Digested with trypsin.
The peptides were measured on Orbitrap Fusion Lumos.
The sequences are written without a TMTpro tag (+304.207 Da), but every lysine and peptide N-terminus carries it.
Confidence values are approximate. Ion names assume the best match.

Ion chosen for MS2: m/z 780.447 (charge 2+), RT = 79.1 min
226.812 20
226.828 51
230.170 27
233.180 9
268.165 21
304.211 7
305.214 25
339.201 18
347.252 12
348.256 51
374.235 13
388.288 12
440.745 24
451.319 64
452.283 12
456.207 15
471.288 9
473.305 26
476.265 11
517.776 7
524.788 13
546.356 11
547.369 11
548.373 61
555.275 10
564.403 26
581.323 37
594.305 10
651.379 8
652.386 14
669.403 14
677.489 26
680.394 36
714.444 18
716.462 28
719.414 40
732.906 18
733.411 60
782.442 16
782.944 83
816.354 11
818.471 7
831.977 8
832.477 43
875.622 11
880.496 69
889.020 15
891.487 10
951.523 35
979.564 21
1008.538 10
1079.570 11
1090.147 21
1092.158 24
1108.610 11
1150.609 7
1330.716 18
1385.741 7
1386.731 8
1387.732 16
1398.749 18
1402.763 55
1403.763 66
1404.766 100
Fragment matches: y6 669.403, y8 +PN 880.496, y9 +V 979.564, y10 +E 1108.610, b1 +F 452.283, b2 +E 581.323, b3 +V 680.394, b5 +PN 891.487, cleaved tag 305.214
Proposed peptide: FEVPNPNGLLR
Probability: 90%
Runners-up: -
Modifications: only the fixed ones | Elemental formula: C65[13C]7H115N17[15N]2O19 | Monoisotopic mass: 1558.8792 Da | Share of listed intensity explained: 15%